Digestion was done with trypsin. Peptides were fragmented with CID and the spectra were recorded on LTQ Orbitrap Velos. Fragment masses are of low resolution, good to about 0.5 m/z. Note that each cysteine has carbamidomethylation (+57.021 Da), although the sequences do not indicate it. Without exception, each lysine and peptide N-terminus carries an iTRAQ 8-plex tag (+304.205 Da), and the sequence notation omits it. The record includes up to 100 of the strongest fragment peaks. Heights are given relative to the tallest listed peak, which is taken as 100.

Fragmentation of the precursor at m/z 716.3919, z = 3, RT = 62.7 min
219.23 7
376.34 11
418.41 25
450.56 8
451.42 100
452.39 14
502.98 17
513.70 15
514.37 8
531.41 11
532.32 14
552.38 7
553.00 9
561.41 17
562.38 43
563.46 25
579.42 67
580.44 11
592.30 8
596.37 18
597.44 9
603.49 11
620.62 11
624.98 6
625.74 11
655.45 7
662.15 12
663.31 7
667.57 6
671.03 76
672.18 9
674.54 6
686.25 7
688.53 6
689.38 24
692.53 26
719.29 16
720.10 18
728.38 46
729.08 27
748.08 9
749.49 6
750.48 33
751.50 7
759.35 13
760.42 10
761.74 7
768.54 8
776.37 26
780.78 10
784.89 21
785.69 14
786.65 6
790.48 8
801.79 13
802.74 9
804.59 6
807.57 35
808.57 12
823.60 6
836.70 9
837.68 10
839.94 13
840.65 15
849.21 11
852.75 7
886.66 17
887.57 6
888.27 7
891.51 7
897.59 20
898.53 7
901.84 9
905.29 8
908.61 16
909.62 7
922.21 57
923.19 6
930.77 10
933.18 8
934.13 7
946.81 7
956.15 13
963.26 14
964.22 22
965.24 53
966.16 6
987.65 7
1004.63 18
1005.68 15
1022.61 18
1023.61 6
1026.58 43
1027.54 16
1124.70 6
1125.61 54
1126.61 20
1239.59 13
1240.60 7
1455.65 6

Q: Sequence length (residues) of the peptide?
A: Residues: 13.

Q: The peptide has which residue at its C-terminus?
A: K, that is, lysine.

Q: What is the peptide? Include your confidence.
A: {"LNAM[Oxidation]FEVNTDLQK": "very strong, 99%"}

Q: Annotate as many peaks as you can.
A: y1 = 451.42 | b9(2+) = 671.03 | y2 = 579.42 | b7 = 1125.61 | b10(2+) = 728.38 | y2-NH3 = 562.38 | b6 = 1026.58 | y4 = 807.57 | b4 = 750.48 | y3 = 692.53 | b1 = 418.41 | b11(2+) = 784.89 | b5 = 897.59 | b7 M+1 = 1126.61 | y6-H2O = 1004.63 | y6 = 1022.61 | y7(2+) or y2-H2O = 561.41 | y6-H2O(2+) = 502.98 | b6 M+1 = 1027.54 | y5 = 908.61 | b6(2+) = 513.70 | y1 M+1 = 452.39 | b2 = 532.32 | b12-H2O(2+) = 839.94 | b8 = 1239.59 | b9-H2O(2+) = 662.15 | y2 M+1 = 580.44 | b8(2+) = 620.62 | b12(2+) = 849.21 | b3 = 603.49 | y4-NH3 = 790.48 | b5 M+1 = 898.53 | y5-NH3 = 891.51 | y7-H2O(2+) = 552.38 | b4 M+1 = 751.50 | y5 M+1 = 909.62 | b8 M+1 = 1240.60 | b10 = 1455.65 | y6 M+1 = 1023.61 | y3-H2O = 674.54

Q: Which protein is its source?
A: Transmembrane protein 131 (Tmem131, A0A8I5ZM29, Rattus norvegicus), residues 799 to 811.